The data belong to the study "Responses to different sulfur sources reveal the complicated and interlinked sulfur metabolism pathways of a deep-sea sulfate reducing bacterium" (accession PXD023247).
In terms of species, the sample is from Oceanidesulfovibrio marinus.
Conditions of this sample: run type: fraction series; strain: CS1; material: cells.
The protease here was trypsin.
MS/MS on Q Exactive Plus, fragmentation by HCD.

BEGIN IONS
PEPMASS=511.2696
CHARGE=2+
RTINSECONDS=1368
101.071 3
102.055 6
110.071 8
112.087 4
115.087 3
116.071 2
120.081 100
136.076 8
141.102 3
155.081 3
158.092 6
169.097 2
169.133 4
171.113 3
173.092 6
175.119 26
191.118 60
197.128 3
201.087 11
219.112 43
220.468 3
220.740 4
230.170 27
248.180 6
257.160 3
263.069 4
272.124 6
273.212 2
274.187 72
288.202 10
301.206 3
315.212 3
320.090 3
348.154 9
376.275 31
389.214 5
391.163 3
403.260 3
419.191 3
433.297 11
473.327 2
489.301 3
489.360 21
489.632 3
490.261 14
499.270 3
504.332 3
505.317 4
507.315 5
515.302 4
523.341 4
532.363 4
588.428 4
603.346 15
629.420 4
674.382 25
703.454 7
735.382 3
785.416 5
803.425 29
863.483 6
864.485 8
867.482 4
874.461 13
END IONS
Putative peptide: FAEALTDVR, very strong
PTMs: none | Intensity explained: 65% | Bond coverage: 8 of 8 | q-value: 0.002 | Organism: Oceanidesulfovibrio marinus | Observed mass: 1020.525 Da
Annotated peaks: {"Imm-F": 120.08, "y2": 274.19, "a2": 191.12, "b2": 219.11, "y7": 803.43, "y1": 175.12, "y6": 674.38, "y5": 603.35, "y4": 490.26, "y8": 874.46, "int AE": 201.09, "b3": 348.15, "y1-NH3": 158.09, "int AEA": 272.12, "Imm-E": 102.06, "int AE-CO": 173.09, "y7-H2O": 785.42, "y3": 389.21, "Imm-R-NH3": 112.09, "b4": 419.19, "y2-NH3": 257.16}